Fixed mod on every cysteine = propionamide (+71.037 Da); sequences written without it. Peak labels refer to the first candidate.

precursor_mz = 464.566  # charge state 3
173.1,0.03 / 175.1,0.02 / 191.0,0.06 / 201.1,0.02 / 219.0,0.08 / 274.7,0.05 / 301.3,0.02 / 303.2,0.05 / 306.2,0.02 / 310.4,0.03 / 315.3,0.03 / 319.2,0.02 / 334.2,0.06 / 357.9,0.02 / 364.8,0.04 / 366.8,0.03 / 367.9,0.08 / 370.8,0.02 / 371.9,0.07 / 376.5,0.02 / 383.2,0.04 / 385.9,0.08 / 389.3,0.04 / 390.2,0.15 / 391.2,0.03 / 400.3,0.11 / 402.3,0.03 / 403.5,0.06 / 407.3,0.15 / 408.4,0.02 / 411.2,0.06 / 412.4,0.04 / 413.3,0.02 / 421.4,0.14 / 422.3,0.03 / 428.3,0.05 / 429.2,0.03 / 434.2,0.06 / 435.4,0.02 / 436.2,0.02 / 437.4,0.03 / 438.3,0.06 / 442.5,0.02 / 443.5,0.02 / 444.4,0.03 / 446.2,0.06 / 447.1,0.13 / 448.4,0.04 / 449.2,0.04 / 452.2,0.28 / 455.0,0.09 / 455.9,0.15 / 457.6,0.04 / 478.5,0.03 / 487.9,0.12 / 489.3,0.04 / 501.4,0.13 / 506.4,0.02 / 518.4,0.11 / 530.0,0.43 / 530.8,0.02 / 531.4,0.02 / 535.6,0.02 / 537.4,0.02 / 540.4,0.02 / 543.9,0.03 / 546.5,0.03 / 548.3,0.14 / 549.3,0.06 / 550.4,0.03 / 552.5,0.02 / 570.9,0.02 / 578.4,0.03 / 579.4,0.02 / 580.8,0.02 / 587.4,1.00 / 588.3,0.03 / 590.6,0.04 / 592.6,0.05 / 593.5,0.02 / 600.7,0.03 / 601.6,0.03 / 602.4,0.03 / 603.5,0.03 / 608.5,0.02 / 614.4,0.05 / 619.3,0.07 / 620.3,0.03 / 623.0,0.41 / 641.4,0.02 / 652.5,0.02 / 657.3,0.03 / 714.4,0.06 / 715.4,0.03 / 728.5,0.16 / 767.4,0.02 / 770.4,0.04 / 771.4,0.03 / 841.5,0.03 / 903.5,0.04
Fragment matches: {"y10++": 587.4, "y9++": 530.0, "y11++": 623.0, "b7++": 452.2, "y4": 390.2, "b2": 219.0, "b3": 334.2, "y5": 489.3, "b7": 903.5, "y4 13C": 391.2, "y3": 319.2}
Best hit: FADYKDYVAATK
Match confidence: very strong, 99%
Mods: none
Formula: C65H94N14O20

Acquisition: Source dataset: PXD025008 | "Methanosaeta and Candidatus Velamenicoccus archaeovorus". Conditions of this sample: run type: fraction series; organism: Methanosaeta and Candidatus Velamenicoccus archaeovorus (enrichment culture); material: cells; medium: methanogenic medium with limonene as carbon source; extract: 10 000 S pellet (10kS cells); fraction: gel slice 10. Peptides were generated by digestion with trypsin. How were the spectra acquired? On LTQ Orbitrap Velos, using CID. Fragment masses are of low resolution, good to about 0.5 m/z.